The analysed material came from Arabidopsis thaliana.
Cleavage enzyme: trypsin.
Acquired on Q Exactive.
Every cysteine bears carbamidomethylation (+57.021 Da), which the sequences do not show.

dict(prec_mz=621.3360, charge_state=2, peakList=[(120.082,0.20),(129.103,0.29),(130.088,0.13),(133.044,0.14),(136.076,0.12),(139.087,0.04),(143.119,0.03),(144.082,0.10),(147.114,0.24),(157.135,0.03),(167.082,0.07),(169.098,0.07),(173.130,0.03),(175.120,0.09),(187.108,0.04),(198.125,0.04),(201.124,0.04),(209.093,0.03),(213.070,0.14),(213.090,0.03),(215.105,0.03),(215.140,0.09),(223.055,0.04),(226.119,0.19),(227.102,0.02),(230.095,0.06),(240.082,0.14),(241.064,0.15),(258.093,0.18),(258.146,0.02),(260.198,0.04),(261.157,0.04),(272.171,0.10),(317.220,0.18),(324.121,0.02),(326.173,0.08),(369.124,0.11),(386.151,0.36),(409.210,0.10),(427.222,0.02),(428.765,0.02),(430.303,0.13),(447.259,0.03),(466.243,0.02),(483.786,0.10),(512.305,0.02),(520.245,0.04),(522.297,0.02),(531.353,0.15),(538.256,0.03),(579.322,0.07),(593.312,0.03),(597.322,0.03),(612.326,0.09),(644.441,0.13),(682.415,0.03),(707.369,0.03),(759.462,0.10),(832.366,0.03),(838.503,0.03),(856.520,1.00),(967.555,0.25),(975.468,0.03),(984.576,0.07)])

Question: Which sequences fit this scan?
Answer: {"CPQPDLTLGLK": 0.99}

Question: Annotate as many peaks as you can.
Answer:
129.103 → y1-H2O
130.088 → y1-NH3
133.044 → a1
147.114 → y1
198.125 → PQ-CO internal
213.090 → PD internal
215.140 → LT internal
226.119 → PQ internal
230.095 → a2
240.082 → b2-H2O
258.093 → b2
260.198 → y2
317.220 → y3
326.173 → PDL internal
369.124 → b3-NH3
386.151 → b3
427.222 → PDLT internal
428.765 → y8++
430.303 → y4
483.786 → y9-H2O++
531.353 → y5
612.326 → prec-H2O++
644.441 → y6
759.462 → y7
838.503 → y8-H2O
856.520 → y8
967.555 → y9-NH3
984.576 → y9

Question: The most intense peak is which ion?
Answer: The ion at m/z 856.520 is y8, corresponding to the last 8 residues (PDLTLGLK), charge 1+.

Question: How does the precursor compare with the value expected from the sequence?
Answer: The error is +7.2 ppm relative to the theoretical m/z of 621.3316.

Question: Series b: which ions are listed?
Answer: b2 and b3.

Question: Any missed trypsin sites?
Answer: Missed sites: 0.